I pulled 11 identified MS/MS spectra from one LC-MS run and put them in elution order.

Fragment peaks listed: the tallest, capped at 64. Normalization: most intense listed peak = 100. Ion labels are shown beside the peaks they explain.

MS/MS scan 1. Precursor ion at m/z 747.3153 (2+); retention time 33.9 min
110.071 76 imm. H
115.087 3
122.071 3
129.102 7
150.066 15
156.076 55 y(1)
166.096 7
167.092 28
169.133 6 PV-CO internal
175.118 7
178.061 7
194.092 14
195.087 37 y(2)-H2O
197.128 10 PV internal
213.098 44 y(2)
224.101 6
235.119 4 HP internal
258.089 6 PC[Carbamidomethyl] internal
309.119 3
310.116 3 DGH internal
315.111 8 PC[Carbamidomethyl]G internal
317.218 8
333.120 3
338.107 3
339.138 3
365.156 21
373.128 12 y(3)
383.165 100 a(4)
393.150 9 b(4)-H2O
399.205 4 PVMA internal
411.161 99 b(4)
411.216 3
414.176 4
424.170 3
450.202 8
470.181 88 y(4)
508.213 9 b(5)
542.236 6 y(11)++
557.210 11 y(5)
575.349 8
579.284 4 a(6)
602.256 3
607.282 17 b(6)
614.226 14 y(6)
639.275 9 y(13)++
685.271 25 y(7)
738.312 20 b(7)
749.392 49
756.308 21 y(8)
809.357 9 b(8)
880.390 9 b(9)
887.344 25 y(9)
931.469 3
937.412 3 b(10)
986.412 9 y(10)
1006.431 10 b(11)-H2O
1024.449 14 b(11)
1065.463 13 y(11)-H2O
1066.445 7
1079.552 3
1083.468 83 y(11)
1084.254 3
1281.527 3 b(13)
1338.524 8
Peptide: TDGHPVMAAGSPC[Carbamidomethyl]GH
Est. probability: 0.99
Modified residues: carbamidomethylation on C13
Precursor mass error: -1.8 ppm
Matched intensity: 79%
Bond coverage: 12 of 14
Stretches of unproven order: T1-D2, G3-H4

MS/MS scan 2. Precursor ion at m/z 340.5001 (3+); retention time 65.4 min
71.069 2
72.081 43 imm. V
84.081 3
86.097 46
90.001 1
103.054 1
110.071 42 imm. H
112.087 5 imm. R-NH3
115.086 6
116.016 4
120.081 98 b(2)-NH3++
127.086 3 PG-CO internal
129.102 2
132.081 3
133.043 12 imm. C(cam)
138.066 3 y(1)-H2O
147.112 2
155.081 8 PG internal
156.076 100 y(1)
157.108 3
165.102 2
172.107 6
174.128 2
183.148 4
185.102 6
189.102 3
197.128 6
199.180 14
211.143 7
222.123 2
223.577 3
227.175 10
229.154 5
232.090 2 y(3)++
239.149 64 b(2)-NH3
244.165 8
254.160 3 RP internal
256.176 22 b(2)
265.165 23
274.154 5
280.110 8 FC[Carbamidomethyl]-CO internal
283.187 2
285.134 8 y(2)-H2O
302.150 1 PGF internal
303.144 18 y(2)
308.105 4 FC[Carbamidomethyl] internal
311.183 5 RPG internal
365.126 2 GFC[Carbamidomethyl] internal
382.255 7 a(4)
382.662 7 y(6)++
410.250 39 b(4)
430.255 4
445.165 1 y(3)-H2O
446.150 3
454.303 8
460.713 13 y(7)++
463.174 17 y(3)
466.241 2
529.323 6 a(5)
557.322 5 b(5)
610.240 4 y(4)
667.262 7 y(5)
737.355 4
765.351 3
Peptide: VRPGFC[Carbamidomethyl]FH
Est. probability: 0.99
Modified residues: carbamidomethylation on C6
Precursor mass error: -2.2 ppm
Matched intensity: 73%
Bond coverage: 7 of 7
Stretches of unproven order: none

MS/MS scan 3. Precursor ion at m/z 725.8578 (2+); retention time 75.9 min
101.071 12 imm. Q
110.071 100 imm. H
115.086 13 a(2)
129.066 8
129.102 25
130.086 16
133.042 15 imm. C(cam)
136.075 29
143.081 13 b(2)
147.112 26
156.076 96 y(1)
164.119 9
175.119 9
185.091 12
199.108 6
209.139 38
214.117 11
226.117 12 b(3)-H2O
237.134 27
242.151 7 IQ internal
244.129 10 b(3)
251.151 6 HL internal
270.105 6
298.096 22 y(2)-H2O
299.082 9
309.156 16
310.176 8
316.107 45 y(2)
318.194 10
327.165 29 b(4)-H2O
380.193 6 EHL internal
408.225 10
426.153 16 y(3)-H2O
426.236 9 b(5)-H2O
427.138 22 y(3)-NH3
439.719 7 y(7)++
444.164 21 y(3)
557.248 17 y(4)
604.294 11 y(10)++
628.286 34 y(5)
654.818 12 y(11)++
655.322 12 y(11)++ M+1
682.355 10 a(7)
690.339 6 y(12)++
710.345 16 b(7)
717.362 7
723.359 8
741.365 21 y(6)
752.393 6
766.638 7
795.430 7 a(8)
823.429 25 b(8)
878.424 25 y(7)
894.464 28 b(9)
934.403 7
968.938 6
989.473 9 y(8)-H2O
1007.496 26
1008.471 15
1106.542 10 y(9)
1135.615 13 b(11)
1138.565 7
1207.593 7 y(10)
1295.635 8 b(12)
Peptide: AATTVEHLAIQC[Carbamidomethyl]H
Est. probability: 0.99
Modified residues: carbamidomethylation on C12
Precursor mass error: -1.7 ppm
Matched intensity: 67%
Bond coverage: 11 of 12
Stretches of unproven order: V5-E6

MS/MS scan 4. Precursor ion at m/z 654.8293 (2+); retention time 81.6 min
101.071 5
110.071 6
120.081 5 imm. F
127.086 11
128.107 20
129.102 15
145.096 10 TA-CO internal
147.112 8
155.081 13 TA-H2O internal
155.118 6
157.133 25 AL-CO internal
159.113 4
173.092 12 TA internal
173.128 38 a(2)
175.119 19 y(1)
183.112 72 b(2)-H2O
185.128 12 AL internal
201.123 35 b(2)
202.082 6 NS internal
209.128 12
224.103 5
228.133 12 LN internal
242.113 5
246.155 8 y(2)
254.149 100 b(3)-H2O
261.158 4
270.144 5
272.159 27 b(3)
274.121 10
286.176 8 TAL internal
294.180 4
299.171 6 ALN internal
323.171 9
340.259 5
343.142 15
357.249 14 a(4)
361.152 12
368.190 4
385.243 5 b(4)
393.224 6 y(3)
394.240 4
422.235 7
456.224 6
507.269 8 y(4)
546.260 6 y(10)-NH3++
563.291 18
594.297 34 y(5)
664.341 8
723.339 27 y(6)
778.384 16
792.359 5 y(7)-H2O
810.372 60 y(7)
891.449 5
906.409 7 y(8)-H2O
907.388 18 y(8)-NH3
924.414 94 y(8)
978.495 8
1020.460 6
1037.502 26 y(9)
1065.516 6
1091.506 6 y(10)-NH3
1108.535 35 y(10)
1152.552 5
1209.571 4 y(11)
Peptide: VTALNSESNFAR
Est. probability: 0.99
Modified residues: none
Precursor mass error: -2.2 ppm
Matched intensity: 75%
Bond coverage: 11 of 11
Stretches of unproven order: none

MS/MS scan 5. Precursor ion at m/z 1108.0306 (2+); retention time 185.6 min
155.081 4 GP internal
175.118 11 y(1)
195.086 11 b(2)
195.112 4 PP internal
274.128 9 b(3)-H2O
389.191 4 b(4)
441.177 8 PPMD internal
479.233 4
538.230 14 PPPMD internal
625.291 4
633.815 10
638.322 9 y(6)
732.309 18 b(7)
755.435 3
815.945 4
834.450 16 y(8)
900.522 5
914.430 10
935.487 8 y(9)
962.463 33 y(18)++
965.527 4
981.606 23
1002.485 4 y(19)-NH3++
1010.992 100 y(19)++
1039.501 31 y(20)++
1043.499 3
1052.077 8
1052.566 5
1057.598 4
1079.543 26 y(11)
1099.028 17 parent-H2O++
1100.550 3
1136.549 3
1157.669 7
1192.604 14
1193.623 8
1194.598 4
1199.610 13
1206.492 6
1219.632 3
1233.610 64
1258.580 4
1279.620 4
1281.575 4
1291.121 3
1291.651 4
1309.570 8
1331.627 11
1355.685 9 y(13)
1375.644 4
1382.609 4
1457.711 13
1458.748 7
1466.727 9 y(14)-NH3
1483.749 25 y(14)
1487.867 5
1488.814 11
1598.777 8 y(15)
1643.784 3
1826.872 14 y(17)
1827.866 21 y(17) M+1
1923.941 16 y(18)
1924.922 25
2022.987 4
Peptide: HGPPPMDQYLGSTPVGSGVYR
Est. probability: 0.99
Modified residues: none
Precursor mass error: -2.8 ppm
Matched intensity: 57%
Bond coverage: 12 of 20
Stretches of unproven order: P5-M6, Y9-L10, G11-S12, P14-V15, G16-Y20

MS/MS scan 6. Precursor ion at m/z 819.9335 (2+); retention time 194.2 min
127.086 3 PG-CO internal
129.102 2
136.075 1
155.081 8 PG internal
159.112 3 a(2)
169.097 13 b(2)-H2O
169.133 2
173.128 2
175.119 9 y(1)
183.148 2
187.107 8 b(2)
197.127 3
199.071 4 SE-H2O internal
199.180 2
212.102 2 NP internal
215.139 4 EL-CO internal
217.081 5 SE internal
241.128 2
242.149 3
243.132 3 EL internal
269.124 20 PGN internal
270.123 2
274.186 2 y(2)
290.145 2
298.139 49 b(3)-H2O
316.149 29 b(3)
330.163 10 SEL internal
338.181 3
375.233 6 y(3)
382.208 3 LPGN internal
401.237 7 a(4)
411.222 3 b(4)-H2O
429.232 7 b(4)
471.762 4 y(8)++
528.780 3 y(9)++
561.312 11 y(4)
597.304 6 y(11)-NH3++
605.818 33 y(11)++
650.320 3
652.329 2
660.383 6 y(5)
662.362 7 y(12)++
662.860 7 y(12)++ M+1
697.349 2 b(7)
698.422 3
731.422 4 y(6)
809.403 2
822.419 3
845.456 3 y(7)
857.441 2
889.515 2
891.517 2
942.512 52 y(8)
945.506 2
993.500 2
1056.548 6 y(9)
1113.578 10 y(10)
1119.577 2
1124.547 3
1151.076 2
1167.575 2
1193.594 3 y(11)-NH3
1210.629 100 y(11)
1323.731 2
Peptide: VSELPGNPNAVWTVR
Est. probability: 0.99
Modified residues: none
Precursor mass error: -0.1 ppm
Matched intensity: 89%
Bond coverage: 13 of 14
Stretches of unproven order: V1-S2

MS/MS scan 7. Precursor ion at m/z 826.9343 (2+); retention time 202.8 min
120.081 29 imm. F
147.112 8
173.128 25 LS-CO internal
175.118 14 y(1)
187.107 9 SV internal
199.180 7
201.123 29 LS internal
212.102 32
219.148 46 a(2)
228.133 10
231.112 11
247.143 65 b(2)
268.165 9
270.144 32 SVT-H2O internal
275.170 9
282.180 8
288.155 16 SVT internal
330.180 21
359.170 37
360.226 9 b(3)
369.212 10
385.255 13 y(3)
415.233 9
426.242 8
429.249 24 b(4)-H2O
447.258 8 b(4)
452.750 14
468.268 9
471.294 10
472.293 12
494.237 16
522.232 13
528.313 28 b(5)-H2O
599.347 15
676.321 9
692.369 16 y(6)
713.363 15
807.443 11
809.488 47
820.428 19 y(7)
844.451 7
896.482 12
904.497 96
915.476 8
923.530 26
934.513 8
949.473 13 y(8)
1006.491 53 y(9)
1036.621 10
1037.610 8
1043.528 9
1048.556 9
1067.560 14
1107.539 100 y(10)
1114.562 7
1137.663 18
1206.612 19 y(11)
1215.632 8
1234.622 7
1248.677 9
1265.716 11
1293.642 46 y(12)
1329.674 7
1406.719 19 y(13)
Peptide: VFLSVTGEQYGSPIR
Est. probability: 0.99
Modified residues: none
Precursor mass error: -1.8 ppm
Matched intensity: 50%
Bond coverage: 10 of 14
Stretches of unproven order: V1-F2, Y10-S12, P13-I14

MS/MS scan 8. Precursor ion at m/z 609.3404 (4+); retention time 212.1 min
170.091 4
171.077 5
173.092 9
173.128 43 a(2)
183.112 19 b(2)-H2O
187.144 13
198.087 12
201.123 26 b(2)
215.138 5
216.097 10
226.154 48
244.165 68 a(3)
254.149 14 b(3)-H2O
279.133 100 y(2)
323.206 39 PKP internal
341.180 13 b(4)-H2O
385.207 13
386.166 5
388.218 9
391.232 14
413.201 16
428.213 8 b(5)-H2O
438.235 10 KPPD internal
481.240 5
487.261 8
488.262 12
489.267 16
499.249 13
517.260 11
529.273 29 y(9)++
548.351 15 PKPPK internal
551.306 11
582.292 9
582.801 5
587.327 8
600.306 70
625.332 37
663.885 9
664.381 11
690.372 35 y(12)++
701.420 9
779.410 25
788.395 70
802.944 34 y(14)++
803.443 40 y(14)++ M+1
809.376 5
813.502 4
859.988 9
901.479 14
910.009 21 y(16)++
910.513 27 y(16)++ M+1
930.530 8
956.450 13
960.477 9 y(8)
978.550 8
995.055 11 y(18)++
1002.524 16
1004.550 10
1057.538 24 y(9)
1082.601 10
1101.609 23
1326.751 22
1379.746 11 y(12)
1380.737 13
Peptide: VTASSGITIPKPPKPPDKPLMPY
Est. probability: 0.90
Modified residues: none
Precursor mass error: -0.7 ppm
Matched intensity: 48%
Bond coverage: 8 of 22
Stretches of unproven order: V1-T2, A3-S5, G6-I7, T8-I9, P10-K11, P12-K14, P16-M21, P22-Y23

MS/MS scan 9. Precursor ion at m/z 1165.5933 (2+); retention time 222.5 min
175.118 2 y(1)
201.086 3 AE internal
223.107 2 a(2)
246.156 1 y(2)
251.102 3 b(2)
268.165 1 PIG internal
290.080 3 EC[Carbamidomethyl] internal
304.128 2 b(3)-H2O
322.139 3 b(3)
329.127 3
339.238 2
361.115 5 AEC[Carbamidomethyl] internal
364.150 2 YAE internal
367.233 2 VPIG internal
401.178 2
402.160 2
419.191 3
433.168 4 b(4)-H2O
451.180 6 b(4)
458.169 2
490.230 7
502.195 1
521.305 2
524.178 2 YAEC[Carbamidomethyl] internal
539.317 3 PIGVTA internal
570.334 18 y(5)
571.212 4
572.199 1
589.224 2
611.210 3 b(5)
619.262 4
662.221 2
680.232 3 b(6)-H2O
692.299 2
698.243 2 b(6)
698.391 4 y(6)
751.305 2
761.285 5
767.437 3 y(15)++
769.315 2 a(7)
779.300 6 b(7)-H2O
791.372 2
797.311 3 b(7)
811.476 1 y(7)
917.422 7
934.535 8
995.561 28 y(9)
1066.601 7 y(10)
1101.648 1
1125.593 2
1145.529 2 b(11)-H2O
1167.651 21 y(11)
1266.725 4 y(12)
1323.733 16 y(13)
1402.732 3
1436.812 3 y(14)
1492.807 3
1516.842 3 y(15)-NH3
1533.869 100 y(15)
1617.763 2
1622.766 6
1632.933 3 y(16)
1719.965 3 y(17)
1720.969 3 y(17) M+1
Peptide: SYAEC[Carbamidomethyl]SVPIGVTAPSLQPVQAR
Est. probability: 0.99
Modified residues: carbamidomethylation on C5
Precursor mass error: -0.7 ppm
Matched intensity: 77%
Bond coverage: 17 of 21
Stretches of unproven order: S1-Y2, P14-S15, P18-Q20

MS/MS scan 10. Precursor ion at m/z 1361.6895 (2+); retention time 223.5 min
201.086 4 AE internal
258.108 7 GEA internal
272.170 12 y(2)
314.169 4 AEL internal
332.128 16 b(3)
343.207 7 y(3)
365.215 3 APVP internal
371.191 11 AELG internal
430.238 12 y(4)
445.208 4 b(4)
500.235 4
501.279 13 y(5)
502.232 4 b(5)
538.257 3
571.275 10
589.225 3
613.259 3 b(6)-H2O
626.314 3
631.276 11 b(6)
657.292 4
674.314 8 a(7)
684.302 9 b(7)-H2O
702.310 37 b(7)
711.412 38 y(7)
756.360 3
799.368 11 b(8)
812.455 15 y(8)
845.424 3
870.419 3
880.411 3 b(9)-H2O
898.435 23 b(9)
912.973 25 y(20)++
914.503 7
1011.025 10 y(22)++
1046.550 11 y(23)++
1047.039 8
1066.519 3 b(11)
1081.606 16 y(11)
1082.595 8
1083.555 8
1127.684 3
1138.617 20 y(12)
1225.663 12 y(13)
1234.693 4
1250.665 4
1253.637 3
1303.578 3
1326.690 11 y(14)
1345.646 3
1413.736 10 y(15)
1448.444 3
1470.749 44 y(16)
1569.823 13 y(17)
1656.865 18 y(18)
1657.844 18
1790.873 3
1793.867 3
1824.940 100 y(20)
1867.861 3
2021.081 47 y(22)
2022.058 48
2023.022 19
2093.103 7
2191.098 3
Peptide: MAELGEAPVPASVGSTSGPATTPLASAPR
Est. probability: 0.99
Modified residues: none
Precursor mass error: +0.0 ppm
Matched intensity: 76%
Bond coverage: 21 of 28
Stretches of unproven order: M1-E3, P10-A11, P19-T21, P23-L24, P28-R29

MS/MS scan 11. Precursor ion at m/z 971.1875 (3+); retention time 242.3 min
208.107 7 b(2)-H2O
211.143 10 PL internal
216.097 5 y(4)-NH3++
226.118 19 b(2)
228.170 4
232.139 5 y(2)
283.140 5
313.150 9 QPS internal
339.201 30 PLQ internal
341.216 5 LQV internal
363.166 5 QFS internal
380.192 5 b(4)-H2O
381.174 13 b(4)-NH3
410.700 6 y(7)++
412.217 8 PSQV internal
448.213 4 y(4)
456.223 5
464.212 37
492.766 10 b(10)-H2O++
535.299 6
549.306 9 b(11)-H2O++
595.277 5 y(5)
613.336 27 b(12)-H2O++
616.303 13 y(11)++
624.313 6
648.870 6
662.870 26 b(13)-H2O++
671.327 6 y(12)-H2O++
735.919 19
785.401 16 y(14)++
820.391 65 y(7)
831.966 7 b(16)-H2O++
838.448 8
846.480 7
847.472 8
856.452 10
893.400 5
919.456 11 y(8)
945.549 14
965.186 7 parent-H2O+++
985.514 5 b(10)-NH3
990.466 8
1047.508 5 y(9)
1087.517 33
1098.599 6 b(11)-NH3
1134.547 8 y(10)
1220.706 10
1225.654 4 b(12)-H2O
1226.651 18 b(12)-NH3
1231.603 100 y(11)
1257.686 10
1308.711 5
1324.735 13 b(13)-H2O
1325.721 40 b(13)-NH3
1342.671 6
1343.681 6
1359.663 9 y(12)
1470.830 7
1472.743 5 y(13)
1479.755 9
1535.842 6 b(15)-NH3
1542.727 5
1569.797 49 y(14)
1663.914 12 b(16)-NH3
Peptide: QPATPLTVGHLQVPLQPSQVPQFSEGR
Est. probability: 0.99
Modified residues: none
Precursor mass error: +1.9 ppm
Matched intensity: 72%
Bond coverage: 12 of 26
Stretches of unproven order: Q1-P2, A3-V13, P21-Q22, S24-E25, G26-R27

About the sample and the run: This sample is of Homo sapiens origin. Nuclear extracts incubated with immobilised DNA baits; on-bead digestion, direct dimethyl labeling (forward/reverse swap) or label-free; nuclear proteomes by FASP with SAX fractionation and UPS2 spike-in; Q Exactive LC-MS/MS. The sample: strain: K562; treatment: none (nuclear proteome); extract: nuclear extract, FASP digest; method: label-free, SAX fractionation; fraction: SAX pH 11. Method used for fragmentation: HCD.